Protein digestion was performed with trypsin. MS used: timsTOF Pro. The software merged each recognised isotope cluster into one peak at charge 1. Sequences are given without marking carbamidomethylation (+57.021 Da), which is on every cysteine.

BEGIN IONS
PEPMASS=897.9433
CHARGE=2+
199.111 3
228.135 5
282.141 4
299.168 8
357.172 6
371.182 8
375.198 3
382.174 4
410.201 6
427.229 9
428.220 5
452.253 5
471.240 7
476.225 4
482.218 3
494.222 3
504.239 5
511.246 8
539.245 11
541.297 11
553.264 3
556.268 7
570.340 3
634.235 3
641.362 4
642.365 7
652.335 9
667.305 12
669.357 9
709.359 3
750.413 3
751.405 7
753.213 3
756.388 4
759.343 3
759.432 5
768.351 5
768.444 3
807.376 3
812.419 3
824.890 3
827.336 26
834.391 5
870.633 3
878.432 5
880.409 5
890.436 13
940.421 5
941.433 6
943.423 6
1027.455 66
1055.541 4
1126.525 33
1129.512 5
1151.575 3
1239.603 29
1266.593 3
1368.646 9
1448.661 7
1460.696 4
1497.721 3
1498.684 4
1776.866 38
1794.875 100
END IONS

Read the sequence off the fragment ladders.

The precursor at m/z 897.9433, charge 2+, has a neutral mass of 1793.872 Da.

y ladder, read from the C-terminal end, beginning with water plus a proton (19.018):
y? 375.198: +356.180 = a gap (residues unknown)
y? 504.239: +129.041 = E
y? 667.305: +163.066 = Y
y? 827.336: +160.031 = C(+57.02)
y? 940.421: +113.085 = L/I
y? 1027.455: +87.034 = S
y? 1126.525: +99.070 = V
y? 1239.603: +113.078 = L/I
y? 1368.646: +129.043 = E
End of the y ladder to MH+: 426.23 = a gap (residues unknown)

The b series goes from the N-terminus, and its starting value is a proton (1.007):
b? 299.168: +298.161 = a gap (residues unknown)
b? 427.229: +128.061 = Q
b? 556.268: +129.039 = E
b? 669.357: +113.089 = L/I

That gives [gap 298.161]QELVSLCYE[gap 356.180]; these steps do not settle the rest. Any L could be I.

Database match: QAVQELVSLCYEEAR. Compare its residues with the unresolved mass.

QAV weighs 298.164, for the gap of 298.161.
EAR weighs 356.181, for the gap of 356.180.
Its calculated mass is 1793.862 Da, and the precursor gives 1793.872.

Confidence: 98%
Assigned peaks: [(1794.88, "precursor"), (1027.46, "y8"), (1126.53, "y9"), (1239.60, "y10"), (827.34, "y6"), (667.31, "y5"), (539.25, "b5-NH3"), (669.36, "b6"), (1368.65, "y11"), (652.34, "b6-NH3"), (427.23, "b4"), (299.17, "b3"), (751.41, "b7-NH3"), (556.27, "b5"), (410.20, "b4-NH3"), (504.24, "y4"), (228.14, "internal VQ"), (940.42, "y7"), (641.36, "a6"), (282.14, "b3-NH3"), (750.41, "b7-H2O"), (375.20, "y3")]